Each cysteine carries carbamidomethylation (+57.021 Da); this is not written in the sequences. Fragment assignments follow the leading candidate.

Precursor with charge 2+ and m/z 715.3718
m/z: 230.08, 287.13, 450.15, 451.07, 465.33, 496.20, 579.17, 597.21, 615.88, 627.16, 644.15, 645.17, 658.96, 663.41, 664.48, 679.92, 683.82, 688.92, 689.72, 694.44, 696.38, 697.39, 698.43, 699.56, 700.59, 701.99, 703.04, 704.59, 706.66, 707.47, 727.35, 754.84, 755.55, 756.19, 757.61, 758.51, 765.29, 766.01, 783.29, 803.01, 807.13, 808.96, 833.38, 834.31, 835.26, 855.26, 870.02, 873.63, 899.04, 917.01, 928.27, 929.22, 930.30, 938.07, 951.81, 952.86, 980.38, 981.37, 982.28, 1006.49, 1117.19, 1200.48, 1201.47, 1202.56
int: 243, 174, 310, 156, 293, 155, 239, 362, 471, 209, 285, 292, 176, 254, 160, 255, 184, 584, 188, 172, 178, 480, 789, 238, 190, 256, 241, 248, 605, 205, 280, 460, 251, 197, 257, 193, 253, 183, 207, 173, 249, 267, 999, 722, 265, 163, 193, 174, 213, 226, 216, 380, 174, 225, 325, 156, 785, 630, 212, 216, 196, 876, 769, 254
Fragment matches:
b2	230.08
b3	287.13
b4	450.15
b5-H2O	579.17
b5	597.21
p-H2O²⁺	706.66
y7	833.38
y8	980.38
y10	1200.48
y10 iso1	1201.47
Best hit: TQGYFPIDFTLK
Certainty: 0.99
Mods: none
Molecular formula: C69H100N14O19
Calculated monoisotopic mass: 1428.7289 Da
Precursor mass error: +0.1 ppm
Intensity explained: 27%
Neutral mass: 1428.729 Da

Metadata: Protease used: trypsin. How were the ions fragmented? By CID. Fragment tolerance: 0.5 m/z.